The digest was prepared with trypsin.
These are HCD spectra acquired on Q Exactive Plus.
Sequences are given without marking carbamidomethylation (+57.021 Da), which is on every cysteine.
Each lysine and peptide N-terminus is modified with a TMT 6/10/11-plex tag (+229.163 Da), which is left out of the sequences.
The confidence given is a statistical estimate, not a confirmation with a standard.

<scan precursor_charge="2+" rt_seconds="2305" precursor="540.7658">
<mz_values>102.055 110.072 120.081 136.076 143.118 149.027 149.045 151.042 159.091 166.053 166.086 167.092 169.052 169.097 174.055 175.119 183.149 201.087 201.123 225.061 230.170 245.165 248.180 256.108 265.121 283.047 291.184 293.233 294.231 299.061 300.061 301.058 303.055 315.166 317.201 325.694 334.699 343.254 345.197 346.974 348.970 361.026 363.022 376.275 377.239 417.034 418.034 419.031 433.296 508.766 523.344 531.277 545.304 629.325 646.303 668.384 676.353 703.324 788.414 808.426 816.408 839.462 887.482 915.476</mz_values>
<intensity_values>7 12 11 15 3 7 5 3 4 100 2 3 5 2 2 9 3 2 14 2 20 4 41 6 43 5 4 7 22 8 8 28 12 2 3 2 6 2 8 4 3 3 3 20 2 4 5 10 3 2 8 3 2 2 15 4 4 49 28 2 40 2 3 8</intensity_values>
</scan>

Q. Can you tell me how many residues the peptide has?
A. It has 7 residues.

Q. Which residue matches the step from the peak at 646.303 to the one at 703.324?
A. A gap of 57.021 fits glycine (G), residue mass 57.021.

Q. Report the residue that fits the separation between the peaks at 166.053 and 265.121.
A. Here the gap is 99.068, a match for valine (V) with its residue mass of 99.068.

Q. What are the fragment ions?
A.
ion	m/z
y1 +M[+15.9949]	166.053
y2 +V	265.121
b1 +D	345.197
b2 +W	531.277
b3 +D	646.303
b4 +G	703.324
b5 +I	816.408
b6 +V	915.476
y1-CH4SO	102.055
y2-CH4SO	201.123
a1	317.201
a5	788.414
a6	887.482
prec-CH4SO++	508.766
imm W	159.091
tag ion	230.170

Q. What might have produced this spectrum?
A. DWDGIVM[+15.9949] (almost certain)

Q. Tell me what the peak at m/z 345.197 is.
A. The ion b1 gives the peak at m/z 345.197; it corresponds to the first residue (D), charge 1+.

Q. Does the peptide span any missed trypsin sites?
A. The peptide contains none.